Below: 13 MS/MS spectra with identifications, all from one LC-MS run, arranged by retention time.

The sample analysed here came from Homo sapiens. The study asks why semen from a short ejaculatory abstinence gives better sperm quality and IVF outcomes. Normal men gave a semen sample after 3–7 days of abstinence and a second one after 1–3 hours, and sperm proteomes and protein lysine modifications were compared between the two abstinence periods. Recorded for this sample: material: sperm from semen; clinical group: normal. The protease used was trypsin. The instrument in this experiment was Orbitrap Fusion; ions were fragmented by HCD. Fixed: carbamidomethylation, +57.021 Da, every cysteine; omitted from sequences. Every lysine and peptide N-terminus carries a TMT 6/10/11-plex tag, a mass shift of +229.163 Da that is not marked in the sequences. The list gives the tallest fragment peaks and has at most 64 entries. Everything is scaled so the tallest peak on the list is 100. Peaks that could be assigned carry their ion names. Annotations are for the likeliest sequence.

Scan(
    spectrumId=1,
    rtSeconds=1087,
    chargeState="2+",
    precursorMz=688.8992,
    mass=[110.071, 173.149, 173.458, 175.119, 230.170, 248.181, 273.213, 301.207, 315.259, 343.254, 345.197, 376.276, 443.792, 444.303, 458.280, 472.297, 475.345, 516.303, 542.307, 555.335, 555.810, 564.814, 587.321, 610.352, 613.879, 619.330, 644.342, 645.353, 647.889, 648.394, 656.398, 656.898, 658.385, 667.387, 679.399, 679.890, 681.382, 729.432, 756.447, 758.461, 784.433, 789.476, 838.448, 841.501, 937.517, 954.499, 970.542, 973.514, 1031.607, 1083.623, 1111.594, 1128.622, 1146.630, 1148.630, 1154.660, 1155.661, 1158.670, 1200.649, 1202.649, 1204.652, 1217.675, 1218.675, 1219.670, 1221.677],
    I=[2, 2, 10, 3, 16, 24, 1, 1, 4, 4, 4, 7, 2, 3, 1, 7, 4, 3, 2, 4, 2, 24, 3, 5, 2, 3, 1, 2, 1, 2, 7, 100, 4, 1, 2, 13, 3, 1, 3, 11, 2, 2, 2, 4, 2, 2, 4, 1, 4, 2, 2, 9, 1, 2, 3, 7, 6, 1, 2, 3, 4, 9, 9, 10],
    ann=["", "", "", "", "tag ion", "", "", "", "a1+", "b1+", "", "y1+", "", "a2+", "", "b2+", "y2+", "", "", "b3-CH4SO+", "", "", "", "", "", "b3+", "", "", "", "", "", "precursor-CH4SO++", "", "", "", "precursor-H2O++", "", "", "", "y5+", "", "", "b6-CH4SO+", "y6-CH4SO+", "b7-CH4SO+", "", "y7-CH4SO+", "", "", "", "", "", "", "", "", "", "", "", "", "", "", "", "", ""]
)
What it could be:
#1 IEM[Oxidation]PGEVK, 90%
Calculated mass: 1375.7787 Da
Precursor mass error: +3.7 ppm
Source protein: Retinal dehydrogenase 2 (ALDH1A2, O94788)
Observed mass: 1375.784 Da

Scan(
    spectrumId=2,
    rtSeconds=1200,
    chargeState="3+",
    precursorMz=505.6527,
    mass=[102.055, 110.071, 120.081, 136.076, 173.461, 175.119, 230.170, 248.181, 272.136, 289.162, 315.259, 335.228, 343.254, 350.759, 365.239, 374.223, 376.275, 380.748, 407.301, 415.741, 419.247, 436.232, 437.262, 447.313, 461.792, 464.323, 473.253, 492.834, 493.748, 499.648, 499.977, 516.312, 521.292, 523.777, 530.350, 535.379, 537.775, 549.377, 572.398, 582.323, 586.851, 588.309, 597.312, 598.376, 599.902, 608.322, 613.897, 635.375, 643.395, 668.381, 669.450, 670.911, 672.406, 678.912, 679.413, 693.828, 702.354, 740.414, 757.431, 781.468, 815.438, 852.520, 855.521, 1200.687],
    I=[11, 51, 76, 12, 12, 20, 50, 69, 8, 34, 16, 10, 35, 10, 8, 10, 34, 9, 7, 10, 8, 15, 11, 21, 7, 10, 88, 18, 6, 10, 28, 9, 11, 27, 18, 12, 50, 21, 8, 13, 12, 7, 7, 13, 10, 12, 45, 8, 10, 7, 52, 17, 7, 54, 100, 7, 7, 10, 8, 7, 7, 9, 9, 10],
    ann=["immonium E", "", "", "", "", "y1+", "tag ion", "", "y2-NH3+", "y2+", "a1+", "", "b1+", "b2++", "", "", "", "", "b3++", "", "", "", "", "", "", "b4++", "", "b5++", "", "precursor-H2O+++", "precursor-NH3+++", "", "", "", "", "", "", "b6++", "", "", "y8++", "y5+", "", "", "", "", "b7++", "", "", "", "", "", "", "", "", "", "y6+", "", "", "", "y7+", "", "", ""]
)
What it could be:
#1 IKLNGLENR, 99%
Calculated mass: 1513.9346 Da
Precursor mass error: +1.1 ppm
Source protein: Filamin-B (FLNB, O75369)
Observed mass: 1513.936 Da

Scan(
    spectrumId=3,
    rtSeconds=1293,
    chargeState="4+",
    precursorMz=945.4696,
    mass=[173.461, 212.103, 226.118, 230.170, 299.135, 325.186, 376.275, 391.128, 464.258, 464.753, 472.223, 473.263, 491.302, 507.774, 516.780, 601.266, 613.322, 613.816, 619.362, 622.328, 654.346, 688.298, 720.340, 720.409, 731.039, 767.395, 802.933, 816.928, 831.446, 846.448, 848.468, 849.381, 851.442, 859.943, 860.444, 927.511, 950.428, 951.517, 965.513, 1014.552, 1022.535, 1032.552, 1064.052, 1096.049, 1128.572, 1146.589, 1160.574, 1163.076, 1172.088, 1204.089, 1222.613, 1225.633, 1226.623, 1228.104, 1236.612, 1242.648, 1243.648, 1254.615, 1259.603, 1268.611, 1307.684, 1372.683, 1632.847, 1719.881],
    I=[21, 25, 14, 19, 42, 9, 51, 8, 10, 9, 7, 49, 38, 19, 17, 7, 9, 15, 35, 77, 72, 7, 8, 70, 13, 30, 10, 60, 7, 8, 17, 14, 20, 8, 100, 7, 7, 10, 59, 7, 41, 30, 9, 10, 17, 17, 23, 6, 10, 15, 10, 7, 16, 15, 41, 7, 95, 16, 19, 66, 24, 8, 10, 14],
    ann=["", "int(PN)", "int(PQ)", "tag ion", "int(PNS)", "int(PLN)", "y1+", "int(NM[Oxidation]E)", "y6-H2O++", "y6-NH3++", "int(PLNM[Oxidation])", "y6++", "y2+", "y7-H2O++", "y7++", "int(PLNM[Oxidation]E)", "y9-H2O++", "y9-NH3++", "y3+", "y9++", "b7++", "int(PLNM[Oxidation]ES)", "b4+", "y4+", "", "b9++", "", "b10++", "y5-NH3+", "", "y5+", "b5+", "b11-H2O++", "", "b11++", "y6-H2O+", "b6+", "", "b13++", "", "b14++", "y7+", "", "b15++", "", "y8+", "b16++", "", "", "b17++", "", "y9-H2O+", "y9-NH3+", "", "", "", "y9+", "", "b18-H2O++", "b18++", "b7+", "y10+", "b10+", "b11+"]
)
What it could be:
#1 CCGLETKPEVSPLNM[Oxidation]ESEPNSPQTQDK, 99%
Calculated mass: 3777.8468 Da
Precursor mass error: +0.7 ppm
Source protein: Sperm mitochondrial-associated cysteine-rich protein (SMCP, P49901)
Observed mass: 3777.849 Da

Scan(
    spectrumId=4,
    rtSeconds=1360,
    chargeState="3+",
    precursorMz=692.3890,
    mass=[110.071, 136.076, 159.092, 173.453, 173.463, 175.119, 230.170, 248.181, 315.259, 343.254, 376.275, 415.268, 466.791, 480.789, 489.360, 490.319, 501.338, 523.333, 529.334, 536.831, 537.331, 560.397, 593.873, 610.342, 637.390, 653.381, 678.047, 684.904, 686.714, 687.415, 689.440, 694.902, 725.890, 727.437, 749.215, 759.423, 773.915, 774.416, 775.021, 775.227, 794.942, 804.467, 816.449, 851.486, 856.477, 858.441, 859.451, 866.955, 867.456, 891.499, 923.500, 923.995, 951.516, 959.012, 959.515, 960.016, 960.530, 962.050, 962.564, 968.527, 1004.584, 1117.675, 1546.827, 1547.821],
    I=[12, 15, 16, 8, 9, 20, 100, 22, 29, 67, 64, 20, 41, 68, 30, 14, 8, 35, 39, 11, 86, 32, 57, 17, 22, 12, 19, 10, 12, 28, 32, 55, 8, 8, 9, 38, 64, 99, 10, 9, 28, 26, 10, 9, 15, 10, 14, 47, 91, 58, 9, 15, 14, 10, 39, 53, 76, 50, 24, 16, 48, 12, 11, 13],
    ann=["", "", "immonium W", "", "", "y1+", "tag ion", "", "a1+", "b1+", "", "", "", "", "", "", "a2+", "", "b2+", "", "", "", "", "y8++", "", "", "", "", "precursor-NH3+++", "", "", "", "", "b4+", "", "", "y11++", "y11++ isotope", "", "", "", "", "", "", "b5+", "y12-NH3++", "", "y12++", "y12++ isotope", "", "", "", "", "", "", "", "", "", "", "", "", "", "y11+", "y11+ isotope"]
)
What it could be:
#1 IWPTECQTGQLKR, 90%
Calculated mass: 2074.1399 Da
Precursor mass error: +2.5 ppm
Source protein: Cilia- and flagella-associated protein 52 (CFAP52, Q8N1V2)
Observed mass: 2074.145 Da

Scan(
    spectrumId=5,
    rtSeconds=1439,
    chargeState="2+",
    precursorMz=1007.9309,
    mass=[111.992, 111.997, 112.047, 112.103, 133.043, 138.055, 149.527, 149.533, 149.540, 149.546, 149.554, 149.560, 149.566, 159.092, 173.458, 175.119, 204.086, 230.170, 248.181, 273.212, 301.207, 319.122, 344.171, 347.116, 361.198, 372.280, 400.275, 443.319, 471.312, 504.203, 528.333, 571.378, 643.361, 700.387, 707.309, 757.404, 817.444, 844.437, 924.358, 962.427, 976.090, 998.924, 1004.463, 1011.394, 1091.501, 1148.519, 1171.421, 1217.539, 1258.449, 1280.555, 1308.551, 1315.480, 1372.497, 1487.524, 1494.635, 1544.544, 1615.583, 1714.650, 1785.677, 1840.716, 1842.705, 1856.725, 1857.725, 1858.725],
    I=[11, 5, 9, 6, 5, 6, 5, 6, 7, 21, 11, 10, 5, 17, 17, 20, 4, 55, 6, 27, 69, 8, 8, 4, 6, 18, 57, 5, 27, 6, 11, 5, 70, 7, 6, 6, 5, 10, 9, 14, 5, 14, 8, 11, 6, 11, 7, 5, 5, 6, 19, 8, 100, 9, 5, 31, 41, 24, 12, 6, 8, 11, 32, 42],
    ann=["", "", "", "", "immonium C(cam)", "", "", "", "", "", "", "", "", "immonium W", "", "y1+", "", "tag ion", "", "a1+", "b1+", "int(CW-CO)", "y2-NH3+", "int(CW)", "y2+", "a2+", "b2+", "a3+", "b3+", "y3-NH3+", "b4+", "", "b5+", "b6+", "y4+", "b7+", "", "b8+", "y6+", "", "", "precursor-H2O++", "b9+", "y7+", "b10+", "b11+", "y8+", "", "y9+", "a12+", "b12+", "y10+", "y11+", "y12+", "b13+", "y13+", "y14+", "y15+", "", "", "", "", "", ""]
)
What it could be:
#1 AVAGDGGSCSGCWCWR, 99%
Calculated mass: 2013.8447 Da
Precursor mass error: +1.3 ppm
Source protein: Uncharacterized protein C1orf202 (C1orf202, A0A1W2PPE3)
Observed mass: 2013.847 Da

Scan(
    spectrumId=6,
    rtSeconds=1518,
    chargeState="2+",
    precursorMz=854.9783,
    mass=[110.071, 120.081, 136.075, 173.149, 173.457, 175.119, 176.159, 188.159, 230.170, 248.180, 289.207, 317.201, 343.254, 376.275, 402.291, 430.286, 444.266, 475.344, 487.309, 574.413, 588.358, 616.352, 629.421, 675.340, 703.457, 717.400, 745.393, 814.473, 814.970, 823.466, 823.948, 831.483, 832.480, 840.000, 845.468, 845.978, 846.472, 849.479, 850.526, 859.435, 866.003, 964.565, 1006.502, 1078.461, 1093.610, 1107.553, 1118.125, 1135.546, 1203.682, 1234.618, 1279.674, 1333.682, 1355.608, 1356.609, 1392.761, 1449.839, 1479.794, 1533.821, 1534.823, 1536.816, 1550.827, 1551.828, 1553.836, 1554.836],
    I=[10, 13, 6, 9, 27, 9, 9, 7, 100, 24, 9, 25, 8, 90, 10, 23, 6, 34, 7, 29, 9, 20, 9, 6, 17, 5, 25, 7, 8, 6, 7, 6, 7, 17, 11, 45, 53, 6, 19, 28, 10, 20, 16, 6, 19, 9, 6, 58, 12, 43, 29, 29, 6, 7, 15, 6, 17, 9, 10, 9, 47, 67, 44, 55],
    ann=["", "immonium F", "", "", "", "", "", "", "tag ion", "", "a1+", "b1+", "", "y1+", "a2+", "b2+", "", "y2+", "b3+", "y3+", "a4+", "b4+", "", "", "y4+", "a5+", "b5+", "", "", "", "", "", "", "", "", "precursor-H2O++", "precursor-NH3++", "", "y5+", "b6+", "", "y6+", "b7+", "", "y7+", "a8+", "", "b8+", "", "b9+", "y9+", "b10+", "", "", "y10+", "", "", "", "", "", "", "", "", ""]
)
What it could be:
#1 SLGEENFEVVK, 99%
Calculated mass: 1707.9449 Da
Precursor mass error: -1.7 ppm
Source protein: Matrilin-2 (MATN2, O00339)
Observed mass: 1707.942 Da

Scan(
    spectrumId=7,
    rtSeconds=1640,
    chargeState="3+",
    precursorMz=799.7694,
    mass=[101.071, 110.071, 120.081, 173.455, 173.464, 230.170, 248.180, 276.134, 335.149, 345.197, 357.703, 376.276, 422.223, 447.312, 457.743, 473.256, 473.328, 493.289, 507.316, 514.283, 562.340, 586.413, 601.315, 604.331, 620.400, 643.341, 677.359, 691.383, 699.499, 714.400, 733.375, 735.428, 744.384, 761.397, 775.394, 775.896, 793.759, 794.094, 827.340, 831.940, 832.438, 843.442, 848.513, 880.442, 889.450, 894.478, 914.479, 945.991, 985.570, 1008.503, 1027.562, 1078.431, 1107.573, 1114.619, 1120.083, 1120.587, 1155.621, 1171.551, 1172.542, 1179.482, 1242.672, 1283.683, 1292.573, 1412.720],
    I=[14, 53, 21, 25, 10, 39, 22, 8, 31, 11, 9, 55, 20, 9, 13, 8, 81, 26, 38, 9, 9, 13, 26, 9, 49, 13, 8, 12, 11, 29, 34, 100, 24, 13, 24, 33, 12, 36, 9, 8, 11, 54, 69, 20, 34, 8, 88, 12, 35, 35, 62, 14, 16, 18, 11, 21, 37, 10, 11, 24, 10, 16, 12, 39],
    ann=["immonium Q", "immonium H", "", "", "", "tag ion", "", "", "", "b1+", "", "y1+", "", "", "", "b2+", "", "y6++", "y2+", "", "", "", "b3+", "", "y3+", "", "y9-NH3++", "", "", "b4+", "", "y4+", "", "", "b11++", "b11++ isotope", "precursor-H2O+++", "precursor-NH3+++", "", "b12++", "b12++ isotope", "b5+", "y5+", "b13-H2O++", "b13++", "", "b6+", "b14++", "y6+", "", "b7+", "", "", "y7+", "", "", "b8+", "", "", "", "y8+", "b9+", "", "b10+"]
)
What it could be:
#1 DQQLEALQQEHLDLMK, 99%
Calculated mass: 2396.2775 Da
Precursor mass error: +3.7 ppm
Source protein: Golgin subfamily A member 3 (GOLGA3, Q08378)
Observed mass: 2396.286 Da

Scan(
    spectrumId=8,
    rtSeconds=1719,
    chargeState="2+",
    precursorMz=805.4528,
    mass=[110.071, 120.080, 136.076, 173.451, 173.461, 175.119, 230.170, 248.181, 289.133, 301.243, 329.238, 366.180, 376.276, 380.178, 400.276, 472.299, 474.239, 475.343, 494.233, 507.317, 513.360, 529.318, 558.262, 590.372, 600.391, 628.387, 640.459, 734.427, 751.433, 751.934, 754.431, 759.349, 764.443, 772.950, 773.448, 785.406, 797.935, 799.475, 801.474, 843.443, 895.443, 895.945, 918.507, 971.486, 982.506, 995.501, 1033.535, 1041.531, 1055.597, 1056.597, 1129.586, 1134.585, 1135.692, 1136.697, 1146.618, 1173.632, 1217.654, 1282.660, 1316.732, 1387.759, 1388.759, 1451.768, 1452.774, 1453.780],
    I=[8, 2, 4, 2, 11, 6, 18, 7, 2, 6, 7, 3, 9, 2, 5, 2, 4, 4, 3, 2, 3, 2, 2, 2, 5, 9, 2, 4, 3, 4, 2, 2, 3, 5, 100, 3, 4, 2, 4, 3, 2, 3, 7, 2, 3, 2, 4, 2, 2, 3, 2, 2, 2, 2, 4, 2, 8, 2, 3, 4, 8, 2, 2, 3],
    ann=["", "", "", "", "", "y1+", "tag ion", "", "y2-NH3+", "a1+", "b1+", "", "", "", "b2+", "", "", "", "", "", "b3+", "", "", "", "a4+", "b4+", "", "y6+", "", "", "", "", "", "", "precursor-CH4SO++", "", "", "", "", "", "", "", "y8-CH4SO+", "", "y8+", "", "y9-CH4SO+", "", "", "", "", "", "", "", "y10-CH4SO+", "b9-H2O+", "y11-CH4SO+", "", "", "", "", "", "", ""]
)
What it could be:
#1 VALDM[Oxidation]TTLTIMR, 90%
Calculated mass: 1608.8782 Da
Precursor mass error: +8.0 ppm
Source protein: 26S proteasome regulatory subunit 10B (PSMC6, P62333)
Observed mass: 1608.891 Da

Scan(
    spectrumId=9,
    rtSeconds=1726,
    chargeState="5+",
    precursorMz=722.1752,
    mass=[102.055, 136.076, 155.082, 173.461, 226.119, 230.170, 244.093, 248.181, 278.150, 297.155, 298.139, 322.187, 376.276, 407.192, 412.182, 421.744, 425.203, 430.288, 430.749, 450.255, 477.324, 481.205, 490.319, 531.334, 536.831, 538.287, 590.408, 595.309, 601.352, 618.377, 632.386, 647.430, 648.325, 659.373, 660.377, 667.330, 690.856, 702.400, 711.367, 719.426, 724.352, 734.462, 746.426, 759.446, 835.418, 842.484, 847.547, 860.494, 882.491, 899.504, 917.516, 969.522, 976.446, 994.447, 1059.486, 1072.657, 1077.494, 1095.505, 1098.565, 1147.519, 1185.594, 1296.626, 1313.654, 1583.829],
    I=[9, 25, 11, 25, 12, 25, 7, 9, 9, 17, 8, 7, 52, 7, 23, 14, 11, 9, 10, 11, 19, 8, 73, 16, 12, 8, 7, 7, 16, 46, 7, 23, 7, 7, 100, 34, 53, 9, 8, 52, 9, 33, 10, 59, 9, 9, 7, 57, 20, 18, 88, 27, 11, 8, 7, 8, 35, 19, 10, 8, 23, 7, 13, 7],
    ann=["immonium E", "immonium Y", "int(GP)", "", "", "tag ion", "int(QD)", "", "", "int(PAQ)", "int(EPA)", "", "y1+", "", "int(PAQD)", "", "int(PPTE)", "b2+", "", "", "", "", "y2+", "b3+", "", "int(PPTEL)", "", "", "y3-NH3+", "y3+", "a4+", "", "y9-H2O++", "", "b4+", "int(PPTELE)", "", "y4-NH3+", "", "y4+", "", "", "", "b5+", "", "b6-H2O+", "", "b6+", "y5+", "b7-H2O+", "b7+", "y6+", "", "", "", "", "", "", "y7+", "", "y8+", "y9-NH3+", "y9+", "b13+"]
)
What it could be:
#1 SLTEVTGPPTELEPAQDSLVQSESYTQNK, 99%
Calculated mass: 3605.8354 Da
Precursor mass error: +1.2 ppm
Observed mass: 3605.840 Da
Likely interfering peptide: LYEDDETPGALSGLTK, 3+, precursor 723.06. Ions: y2+ 477.32, y3+ 590.41, y4+ 647.43, y5+ 734.46, y6+ 847.55, y9+ 1072.66, b7+ 1095.51

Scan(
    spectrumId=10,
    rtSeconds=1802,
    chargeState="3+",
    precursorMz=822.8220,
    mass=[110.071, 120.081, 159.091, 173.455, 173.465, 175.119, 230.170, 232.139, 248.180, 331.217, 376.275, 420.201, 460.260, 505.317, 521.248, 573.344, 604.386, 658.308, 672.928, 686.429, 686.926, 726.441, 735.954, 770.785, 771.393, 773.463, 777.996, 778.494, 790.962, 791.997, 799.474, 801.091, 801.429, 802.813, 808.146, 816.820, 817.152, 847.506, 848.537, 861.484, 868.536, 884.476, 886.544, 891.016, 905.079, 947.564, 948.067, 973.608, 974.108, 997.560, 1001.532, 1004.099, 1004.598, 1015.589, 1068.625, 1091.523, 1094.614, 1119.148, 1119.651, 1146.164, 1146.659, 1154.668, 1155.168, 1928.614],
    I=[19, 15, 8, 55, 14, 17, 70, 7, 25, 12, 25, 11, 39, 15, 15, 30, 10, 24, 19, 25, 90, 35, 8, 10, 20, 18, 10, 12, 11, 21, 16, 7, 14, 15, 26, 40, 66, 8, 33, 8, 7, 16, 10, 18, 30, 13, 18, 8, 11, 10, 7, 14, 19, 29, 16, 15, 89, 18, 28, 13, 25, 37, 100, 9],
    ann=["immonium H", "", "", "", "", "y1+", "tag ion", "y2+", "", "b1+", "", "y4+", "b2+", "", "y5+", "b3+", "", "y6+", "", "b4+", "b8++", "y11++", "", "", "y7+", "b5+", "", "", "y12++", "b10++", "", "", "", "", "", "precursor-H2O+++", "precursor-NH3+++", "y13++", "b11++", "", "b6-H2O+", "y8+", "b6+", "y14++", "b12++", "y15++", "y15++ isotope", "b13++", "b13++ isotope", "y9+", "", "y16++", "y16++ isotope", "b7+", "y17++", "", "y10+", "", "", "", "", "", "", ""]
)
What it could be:
#1 TEILSLEKPLLLHTGMGR, 99%
Calculated mass: 2465.4445 Da
Precursor mass error: -0.2 ppm
Source protein: NIF3-like protein 1 (NIF3L1, Q9GZT8)
Observed mass: 2465.444 Da

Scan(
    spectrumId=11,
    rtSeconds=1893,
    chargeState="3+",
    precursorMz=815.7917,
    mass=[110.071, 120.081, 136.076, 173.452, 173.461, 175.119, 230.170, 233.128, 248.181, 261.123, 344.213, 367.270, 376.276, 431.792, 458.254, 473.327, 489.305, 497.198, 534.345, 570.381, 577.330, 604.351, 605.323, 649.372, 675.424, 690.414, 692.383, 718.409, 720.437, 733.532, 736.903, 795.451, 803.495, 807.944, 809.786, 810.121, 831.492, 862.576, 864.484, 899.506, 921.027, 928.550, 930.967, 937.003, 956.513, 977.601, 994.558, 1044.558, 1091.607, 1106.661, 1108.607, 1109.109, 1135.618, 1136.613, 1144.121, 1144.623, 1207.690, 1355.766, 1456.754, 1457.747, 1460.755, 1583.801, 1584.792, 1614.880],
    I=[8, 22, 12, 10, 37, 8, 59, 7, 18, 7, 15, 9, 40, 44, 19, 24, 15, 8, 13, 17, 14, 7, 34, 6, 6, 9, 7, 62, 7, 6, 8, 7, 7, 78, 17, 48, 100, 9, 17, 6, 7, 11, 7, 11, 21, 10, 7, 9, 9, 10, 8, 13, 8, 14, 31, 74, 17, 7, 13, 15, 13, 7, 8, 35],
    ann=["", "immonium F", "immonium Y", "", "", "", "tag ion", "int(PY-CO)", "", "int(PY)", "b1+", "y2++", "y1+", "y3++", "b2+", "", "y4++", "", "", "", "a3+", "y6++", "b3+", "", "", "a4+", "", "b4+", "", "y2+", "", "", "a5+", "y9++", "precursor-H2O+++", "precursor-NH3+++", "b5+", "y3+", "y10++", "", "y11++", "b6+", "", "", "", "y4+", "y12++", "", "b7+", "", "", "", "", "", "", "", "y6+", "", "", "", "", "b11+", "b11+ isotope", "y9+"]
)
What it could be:
#1 NNFLLPYFTEDEKK, 99%
Calculated mass: 2444.3560 Da
Precursor mass error: -1.1 ppm
Source protein: Klotho (KL, Q9UEF7)
Observed mass: 2444.353 Da

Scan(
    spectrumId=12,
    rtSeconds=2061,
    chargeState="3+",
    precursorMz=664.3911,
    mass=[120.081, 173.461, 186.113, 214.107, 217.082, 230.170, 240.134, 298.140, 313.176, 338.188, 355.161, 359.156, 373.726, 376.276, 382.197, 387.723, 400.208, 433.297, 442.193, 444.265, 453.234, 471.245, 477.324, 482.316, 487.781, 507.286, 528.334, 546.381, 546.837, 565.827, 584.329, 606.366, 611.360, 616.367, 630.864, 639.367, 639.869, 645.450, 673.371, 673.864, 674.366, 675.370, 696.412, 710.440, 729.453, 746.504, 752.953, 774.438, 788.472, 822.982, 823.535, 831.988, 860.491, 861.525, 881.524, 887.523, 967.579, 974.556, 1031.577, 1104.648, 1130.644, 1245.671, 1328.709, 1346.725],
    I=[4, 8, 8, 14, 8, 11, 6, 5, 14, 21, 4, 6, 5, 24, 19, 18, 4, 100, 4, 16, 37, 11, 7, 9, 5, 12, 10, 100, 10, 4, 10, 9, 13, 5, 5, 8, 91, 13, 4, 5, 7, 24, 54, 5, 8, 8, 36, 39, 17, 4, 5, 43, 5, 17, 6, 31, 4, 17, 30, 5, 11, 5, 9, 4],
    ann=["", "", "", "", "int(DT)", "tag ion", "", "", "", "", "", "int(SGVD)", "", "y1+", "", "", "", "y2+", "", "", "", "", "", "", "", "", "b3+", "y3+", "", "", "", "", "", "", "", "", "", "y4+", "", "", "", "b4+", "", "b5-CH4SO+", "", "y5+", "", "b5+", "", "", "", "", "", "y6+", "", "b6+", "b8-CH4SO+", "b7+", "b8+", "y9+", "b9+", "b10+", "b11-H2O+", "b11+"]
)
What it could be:
#1 LGQM[Oxidation]VLSGVDTVLGK, 99%
Calculated mass: 1990.1538 Da
Precursor mass error: -1.2 ppm
Source protein: Perilipin-3 (PLIN3, O60664)
Observed mass: 1990.151 Da

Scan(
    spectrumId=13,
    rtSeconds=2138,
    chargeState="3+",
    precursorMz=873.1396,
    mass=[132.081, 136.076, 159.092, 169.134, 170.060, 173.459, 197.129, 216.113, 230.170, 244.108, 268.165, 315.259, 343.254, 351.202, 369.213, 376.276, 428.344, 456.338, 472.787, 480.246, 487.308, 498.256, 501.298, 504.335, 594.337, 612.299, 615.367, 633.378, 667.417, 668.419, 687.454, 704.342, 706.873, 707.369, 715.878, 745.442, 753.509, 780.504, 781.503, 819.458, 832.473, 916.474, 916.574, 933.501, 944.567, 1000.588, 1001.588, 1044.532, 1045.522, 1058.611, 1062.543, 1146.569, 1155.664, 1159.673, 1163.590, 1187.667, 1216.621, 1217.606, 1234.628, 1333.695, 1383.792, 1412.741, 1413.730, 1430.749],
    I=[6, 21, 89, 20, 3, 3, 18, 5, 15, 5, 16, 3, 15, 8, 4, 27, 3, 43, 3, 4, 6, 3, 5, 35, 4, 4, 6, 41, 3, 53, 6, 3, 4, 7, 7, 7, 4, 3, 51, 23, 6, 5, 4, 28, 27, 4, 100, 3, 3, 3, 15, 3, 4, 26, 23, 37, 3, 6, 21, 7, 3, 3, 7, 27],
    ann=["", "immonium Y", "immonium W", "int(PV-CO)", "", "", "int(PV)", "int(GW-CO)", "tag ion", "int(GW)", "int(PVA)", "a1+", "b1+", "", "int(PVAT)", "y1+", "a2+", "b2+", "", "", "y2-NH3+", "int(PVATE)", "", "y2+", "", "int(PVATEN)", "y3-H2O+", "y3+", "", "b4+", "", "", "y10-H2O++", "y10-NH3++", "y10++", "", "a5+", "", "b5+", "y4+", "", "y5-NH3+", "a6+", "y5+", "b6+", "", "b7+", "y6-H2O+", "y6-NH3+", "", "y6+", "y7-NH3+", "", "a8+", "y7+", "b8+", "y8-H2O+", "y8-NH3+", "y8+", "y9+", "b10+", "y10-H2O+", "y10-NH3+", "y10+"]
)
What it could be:
#1 LLPDIYGWPVATENWEQK, 99%
Calculated mass: 2616.3994 Da
Precursor mass error: -0.9 ppm
Source protein: Neprilysin (MME, P08473)
Observed mass: 2616.397 Da